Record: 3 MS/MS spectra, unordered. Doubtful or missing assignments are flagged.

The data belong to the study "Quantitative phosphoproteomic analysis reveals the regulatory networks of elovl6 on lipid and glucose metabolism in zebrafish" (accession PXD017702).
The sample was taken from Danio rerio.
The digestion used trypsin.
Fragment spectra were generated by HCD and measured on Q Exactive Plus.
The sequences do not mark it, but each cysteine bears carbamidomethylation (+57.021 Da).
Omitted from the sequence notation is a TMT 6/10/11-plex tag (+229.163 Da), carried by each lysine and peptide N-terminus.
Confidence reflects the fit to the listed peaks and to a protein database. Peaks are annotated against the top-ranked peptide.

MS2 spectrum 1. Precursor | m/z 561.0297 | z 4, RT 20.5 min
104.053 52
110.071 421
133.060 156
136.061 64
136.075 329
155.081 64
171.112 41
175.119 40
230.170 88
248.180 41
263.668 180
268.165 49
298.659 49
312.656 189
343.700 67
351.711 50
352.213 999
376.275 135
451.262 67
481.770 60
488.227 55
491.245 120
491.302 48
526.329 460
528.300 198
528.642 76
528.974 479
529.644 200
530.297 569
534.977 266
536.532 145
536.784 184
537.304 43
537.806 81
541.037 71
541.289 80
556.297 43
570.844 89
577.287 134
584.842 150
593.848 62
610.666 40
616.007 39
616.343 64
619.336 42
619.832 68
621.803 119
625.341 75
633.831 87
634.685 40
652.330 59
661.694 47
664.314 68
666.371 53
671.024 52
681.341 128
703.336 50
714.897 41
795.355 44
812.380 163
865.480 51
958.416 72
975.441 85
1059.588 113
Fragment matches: 133.060 = y1 | 681.341 = y6 | 812.380 = y7 | 975.441 = y8 | 488.227 = y8++ | 621.803 = y11++ | 577.287 = b8++ | 633.831 = b9++ | 664.314 = y6-NH3 | 795.355 = y7-NH3 | 958.416 = y8-NH3 | 352.213 = b4-H3PO4++ | 451.262 = b6-H3PO4++ | 491.245 = b6-H2O++ | 528.300 = b8-H3PO4++ | 584.842 = b9-H3PO4++ | 666.371 = b10-H3PO4++ | 536.532 = prec-H3PO4++++ | 155.081 = int PG | 171.112 = int GI | 268.165 = int PGI | 104.053 = immonium M | 110.071 = immonium H | 136.075 = immonium Y | 230.170 = cleaved tag | 536.784 = prec-H3PO4++++ isotope
Peptide candidates:
* RPHT[Phospho]PTPGIYMGRPTHN - probable
Formula: C92[13C]4H151N29[15N]O28PS
Protein match: Transformer-2 protein homolog alpha (tra2a, Q7T2A0)
Location: 215-231
Taxon: Danio rerio
Peptide ends: one end was not made by the enzyme

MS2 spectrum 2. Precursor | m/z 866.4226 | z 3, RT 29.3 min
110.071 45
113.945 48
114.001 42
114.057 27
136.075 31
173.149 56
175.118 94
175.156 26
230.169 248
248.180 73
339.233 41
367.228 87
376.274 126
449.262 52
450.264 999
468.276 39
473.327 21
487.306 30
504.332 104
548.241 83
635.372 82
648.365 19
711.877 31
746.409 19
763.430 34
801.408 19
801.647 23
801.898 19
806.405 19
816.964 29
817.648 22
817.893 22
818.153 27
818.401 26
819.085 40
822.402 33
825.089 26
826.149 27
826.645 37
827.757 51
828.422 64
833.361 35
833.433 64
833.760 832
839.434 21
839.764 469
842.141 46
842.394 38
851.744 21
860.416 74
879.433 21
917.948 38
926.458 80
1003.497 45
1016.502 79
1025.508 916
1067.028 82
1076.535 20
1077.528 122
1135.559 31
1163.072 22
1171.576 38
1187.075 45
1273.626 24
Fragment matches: 175.118 = y1 | 879.433 = y9 | 1077.528 = y11 | 926.458 = y18++ | 1025.508 = y20++ | 367.228 = b1 | 548.241 = b2 | 1273.626 = y13-NH3 | 917.948 = y18-NH3++ | 1016.502 = y20-H2O++ | 1067.028 = y21-H3PO4++ | 450.264 = b2-H3PO4 | 648.365 = b4-H3PO4 | 711.877 = b11-H3PO4++ | 1163.072 = b21-H3PO4++ | 339.233 = a1 | 833.760 = prec-H3PO4+++ | 860.416 = prec-H2O+++ | 110.071 = immonium H | 136.075 = immonium Y | 230.169 = cleaved tag
Peptide candidates:
* HT[Phospho]PTPGIYMGRPTYGGGPSVSR - likely
* HTPT[Phospho]PGIYMGRPTYGGGPSVSR - unlikely
Protein match: Transformer-2 protein homolog beta (tra2b, Q7ZUG9)
Location: 205-226
Taxon: Danio rerio

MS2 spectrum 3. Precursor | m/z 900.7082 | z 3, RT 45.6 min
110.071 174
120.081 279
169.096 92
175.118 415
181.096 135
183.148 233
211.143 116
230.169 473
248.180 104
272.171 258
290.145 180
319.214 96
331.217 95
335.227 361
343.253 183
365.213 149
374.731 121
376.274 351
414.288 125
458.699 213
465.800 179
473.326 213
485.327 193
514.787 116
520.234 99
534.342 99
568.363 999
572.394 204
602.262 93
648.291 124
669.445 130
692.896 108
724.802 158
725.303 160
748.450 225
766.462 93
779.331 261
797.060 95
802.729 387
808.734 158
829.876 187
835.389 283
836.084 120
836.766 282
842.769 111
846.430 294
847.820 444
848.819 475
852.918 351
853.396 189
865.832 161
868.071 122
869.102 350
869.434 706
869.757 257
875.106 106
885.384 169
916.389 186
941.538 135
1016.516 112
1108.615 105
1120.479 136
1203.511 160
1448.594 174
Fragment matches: 175.118 = y1 | 290.145 = y2 | 520.234 = y4 | 648.291 = y5 | 779.331 = y6 | 916.389 = y7 | 458.699 = y7++ | 1120.479 = y9 | 343.253 = b1 | 414.288 = b2 | 485.327 = b3 | 1203.511 = y10-H3PO4 | 602.262 = y10-H3PO4++ | 1448.594 = y13-H3PO4 | 724.802 = y13-H3PO4++ | 829.876 = y15-H3PO4++ | 568.363 = b4-H3PO4 | 846.430 = b6-H3PO4 | 110.071 = immonium H | 120.081 = immonium F | 230.169 = cleaved tag | 725.303 = y13-H3PO4++ isotope
Peptide candidates:
* LAAT[Phospho]PT[Phospho]PIGGMT[Phospho]GFHMQTEDR - confident
Formula: C103[13C]4H174N28[15N]O42P3S2
Protein match: Splicing factor 3B subunit 1 (sf3b1, F1QQZ1)
Location: 442-462
Taxon: Danio rerio